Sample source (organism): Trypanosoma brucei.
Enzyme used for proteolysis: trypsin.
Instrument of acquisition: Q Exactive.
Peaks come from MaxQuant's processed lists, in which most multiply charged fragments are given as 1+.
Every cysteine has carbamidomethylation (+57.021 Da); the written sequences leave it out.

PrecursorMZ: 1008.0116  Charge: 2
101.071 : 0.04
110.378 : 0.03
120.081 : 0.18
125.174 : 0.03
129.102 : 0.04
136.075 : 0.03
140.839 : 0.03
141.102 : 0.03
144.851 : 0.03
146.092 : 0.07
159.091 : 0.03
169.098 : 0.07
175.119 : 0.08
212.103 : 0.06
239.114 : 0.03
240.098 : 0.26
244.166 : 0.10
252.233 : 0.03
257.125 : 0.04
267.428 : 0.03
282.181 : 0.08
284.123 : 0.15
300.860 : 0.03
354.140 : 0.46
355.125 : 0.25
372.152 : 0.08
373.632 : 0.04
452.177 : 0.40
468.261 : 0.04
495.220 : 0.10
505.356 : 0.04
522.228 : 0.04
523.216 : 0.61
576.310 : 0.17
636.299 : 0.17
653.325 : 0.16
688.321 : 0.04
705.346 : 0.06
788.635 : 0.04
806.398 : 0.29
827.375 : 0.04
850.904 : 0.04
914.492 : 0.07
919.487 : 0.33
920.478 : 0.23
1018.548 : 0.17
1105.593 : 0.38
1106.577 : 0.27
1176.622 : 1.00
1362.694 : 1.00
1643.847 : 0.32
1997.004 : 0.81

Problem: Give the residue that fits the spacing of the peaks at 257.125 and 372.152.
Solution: The gap equals 115.027 and corresponds to aspartate (D), which has a residue mass of 115.027.

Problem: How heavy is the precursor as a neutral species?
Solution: Subtract 1.00728 from the m/z and multiply the result by 2: 2014.009 Da.

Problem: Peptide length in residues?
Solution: Peptide length = 18 residues.

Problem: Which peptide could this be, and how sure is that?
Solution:
1. QQDPALWASVLTESSINR - confident, 99%

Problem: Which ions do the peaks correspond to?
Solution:
m/z 175.119: y1
m/z 576.310: y5
m/z 705.346: y6
m/z 806.398: y7
m/z 919.487: y8
m/z 1018.548: y9
m/z 1105.593: y10
m/z 1176.622: y11
m/z 1362.694: y12
m/z 1643.847: y15
m/z 257.125: b2
m/z 372.152: b3
m/z 653.325: b6
m/z 688.321: y6-NH3
m/z 239.114: b2-H2O
m/z 240.098: b2-NH3
m/z 354.140: b3-H2O
m/z 355.125: b3-NH3
m/z 452.177: b4-NH3
m/z 522.228: b5-H2O
m/z 523.216: b5-NH3
m/z 636.299: b6-NH3
m/z 101.071: a1
m/z 141.102: PA-CO internal
m/z 169.098: PA internal
m/z 282.181: PAL internal
m/z 284.123: DPA internal
m/z 468.261: PALW internal
m/z 159.091: Imm-W

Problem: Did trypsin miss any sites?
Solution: None were missed.

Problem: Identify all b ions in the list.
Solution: b2, b3 and b6.

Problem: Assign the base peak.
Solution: m/z 1176.622 is labelled y11, which refers to the last 11 residues (ASVLTESSINR), charge 1+.

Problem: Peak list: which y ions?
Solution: y1, y5, y6, y7, y8, y9, y10, y11, y12 and y15.